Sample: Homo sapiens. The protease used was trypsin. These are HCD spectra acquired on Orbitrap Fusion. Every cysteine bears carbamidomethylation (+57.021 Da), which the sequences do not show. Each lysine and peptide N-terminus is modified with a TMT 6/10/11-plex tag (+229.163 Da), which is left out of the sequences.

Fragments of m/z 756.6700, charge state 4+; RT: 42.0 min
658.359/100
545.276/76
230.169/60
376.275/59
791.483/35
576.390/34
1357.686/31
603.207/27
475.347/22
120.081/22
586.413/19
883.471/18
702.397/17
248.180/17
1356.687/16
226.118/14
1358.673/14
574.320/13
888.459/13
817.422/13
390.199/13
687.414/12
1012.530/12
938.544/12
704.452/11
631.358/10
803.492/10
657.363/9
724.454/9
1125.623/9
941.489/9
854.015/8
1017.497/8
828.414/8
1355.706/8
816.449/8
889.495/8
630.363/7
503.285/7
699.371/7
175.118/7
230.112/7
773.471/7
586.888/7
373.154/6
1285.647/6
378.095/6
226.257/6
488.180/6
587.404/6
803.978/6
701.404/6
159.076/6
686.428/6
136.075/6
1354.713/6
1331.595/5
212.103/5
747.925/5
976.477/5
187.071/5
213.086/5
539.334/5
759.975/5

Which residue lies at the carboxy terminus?
Lysine (K).

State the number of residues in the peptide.
22 amino acid residues.

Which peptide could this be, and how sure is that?
1. VNSTAN[+0.9840]AETQATSAFQTQKPLK (98%)

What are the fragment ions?
  120.081 immonium F
  230.169 whole tag
  376.275 y1
  586.413 y3
  586.888 y6++
  631.358 b4
  702.397 b5
  724.454 y8++
  759.975 y9++
  803.492 y10++
  817.422 b6
  854.015 y11++
  888.459 b7
  1017.497 b8

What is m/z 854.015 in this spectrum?
m/z 854.015 corresponds to y11++, i.e. the last 11 residues (TSAFQTQKPLK), charge 2+.

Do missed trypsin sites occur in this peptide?
There are none.